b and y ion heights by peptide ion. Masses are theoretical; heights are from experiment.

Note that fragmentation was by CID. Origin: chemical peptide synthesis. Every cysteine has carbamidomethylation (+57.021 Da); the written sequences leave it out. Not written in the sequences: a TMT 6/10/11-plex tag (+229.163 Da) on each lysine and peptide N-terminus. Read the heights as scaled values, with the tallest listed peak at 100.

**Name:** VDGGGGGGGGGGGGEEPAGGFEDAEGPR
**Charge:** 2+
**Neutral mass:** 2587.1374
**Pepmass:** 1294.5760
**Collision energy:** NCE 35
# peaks
444.2656 ... 51 "b2+"
458.2358 ... 2 "y4+"
501.2870 ... 4 "b3+"
529.2729 ... 60 "y5+"
558.3085 ... 4 "b4+"
615.3300 ... 6 "b5+"
644.2998 ... 15 "y6+"
672.3514 ... 6 "b6+"
729.3729 ... 6 "b7+"
773.3424 ... 4 "y7+"
786.3943 ... 6 "b8+"
843.4158 ... 9 "b9+"
900.4373 ... 10 "b10+"
901.8824 ... 1 "y20++"
920.4108 ... 5 "y8+"
957.4587 ... 9 "b11+"
958.9039 ... 1 "y22++"
977.4323 ... 11 "y9+"
1014.4802 ... 9 "b12+"
1034.4537 ... 24 "y10+"
1071.5017 ... 9 "b13+"
1072.9468 ... 1 "y26++"
1105.4908 ... 6 "y11+"
1128.5231 ... 8 "b14+"
1202.5437 ... 100 "y12+"
1257.5657 ... 36 "b15+"
1331.5862 ... 20 "y13+"
1386.6083 ... 82 "b16+"
1460.6288 ... 3 "y14+"
1483.6611 ... 4 "b17+"
1517.6503 ... 9 "y15+"
1554.6982 ... 16 "b18+"
1574.6718 ... 8 "y16+"
1611.7196 ... 8 "b19+"
1631.6932 ... 9 "y17+"
1668.7411 ... 5 "b20+"
1688.7147 ... 7 "y18+"
1745.7362 ... 5 "y19+"
1802.7576 ... 7 "y20+"
1815.8096 ... 4 "b21+"
1859.7791 ... 6 "y21+"
1916.8005 ... 6 "y22+"
1944.8522 ... 11 "b22+"
1973.8220 ... 4 "y23+"
//

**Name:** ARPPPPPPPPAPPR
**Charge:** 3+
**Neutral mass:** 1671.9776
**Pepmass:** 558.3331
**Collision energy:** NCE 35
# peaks
175.1190 ... 3 "y1+"
229.1579 ... 2 "b2++"
269.1608 ... 26 "y5++"
272.1717 ... 1 "y2+"
277.6842 ... 1 "b3++"
301.2073 ... 5 "b1+"
317.6872 ... 19 "y6++"
326.2106 ... 5 "b4++"
366.2136 ... 18 "y7++"
369.2245 ... 6 "y3+"
374.7370 ... 49 "b5++"
414.7400 ... 38 "y8++"
423.2634 ... 100 "b6++"
440.2616 ... 12 "y4+"
457.3084 ... 18 "b2+"
463.2664 ... 15 "y9++"
471.7898 ... 88 "b7++"
511.7927 ... 19 "y10++"
520.3162 ... 36 "b8++"
537.3143 ... 74 "y5+"
568.8425 ... 10 "b9++"
608.8455 ... 12 "y12++"
617.3689 ... 7 "b10++"
634.3671 ... 46 "y6+"
651.4139 ... 2 "b4+"
652.8875 ... 67 "b11++"
686.8961 ... 5 "y13++"
701.4139 ... 5 "b12++"
731.4199 ... 57 "y7+"
748.4667 ... 5 "b5+"
749.9402 ... 13 "b13++"
828.4727 ... 40 "y8+"
845.5195 ... 6 "b6+"
925.5254 ... 13 "y9+"
942.5723 ... 3 "b7+"
1022.5782 ... 4 "y10+"
1216.6837 ... 3 "y12+"
1304.7677 ... 1 "b11+"
//

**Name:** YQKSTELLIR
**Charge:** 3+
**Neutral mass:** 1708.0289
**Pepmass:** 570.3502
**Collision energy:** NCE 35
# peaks
175.1190 ... 12 "y1+"
288.2030 ... 2 "y2+"
393.2336 ... 9 "b1+"
401.2871 ... 3 "y3+"
439.7787 ... 10 "b3++"
483.2946 ... 5 "b4++"
514.3712 ... 29 "y4+"
521.2921 ... 3 "b2+"
533.8185 ... 9 "b5++"
594.8793 ... 4 "y8++"
598.3398 ... 56 "b6++"
643.4138 ... 4 "y5+"
654.8818 ... 77 "b7++"
658.9086 ... 24 "y9++"
711.4238 ... 100 "b8++"
744.4614 ... 4 "y6+"
767.9659 ... 57 "b9++"
831.4935 ... 7 "y7+"
//

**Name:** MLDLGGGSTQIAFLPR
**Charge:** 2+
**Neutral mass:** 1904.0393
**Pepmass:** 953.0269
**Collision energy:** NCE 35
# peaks
272.1717 ... 2 "y2+"
361.2107 ... 17 "b1+"
385.2558 ... 4 "y3+"
473.2794 ... 2 "y8++"
474.2948 ... 13 "b2+"
532.3242 ... 4 "y4+"
589.3217 ... 100 "b3+"
603.3613 ... 9 "y5+"
702.4058 ... 18 "b4+"
716.4454 ... 5 "y6+"
759.4272 ... 11 "b5+"
816.4487 ... 8 "b6+"
844.5040 ... 4 "y7+"
873.4702 ... 7 "b7+"
945.5516 ... 2 "y8+"
960.5022 ... 4 "b8+"
1032.5836 ... 4 "y9+"
1061.5498 ... 2 "b9+"
1089.6051 ... 7 "y10+"
1146.6266 ... 10 "y11+"
1189.6084 ... 7 "b10+"
1203.6481 ... 27 "y12+"
1302.6925 ... 5 "b11+"
1316.7321 ... 39 "y13+"
1373.7296 ... 3 "b12+"
1431.7590 ... 8 "y14+"
1520.7980 ... 2 "b13+"
1544.8431 ... 5 "y15+"
1633.8821 ... 2 "b14+"
1730.9348 ... 2 "b15+"
//

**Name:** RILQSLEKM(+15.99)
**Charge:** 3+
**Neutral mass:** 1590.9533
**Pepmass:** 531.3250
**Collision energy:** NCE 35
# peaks
414.2687 ... 50 "b5++"
470.8107 ... 100 "b6++"
535.3320 ... 100 "b7++"
652.3537 ... 50 "y3+"
713.9609 ... 50 "b8++"
//